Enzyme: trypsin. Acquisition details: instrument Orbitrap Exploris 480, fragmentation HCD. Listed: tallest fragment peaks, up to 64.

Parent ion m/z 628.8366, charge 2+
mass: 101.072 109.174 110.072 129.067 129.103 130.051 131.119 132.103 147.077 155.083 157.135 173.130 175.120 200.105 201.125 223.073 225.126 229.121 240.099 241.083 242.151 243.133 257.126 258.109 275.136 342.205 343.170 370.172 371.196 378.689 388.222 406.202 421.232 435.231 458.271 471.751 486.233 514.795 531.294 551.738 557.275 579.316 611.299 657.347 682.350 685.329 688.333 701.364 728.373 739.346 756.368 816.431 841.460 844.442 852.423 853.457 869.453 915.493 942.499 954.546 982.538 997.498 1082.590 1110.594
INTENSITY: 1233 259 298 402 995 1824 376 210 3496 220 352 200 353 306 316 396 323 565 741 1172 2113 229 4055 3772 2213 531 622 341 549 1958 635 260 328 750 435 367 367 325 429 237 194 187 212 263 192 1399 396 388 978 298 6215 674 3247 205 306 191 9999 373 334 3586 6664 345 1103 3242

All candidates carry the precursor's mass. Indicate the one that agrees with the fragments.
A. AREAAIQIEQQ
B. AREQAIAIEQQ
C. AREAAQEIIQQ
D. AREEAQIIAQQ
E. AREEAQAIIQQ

Result: E, AREEAQAIIQQ. Matched b and y ion counts: 4 for A, 4 for B, 9 for C, 8 for D and 13 for E.

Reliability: very strong, 99%
Fragment ions: {"y1": 147.077, "y2": 275.136, "y3": 388.222, "b4": 486.233, "b5": 557.275, "b6": 685.329, "b6 2+": 343.170, "b7": 756.368, "b7 2+": 378.689, "b8": 869.453, "b8 2+": 435.231, "b9": 982.538, "b10": 1110.594, "y1-H2O": 129.067, "y1-NH3": 130.051, "y2-H2O": 257.126, "y2-NH3": 258.109, "y3-NH3": 371.196, "b7-NH3": 739.346, "b7-NH3 2+": 370.172, "b8-NH3": 852.423, "a7": 728.373, "a8": 841.460, "a9": 954.546, "internal AQ": 200.105, "internal IQ": 242.151, "Imm-Q": 101.072}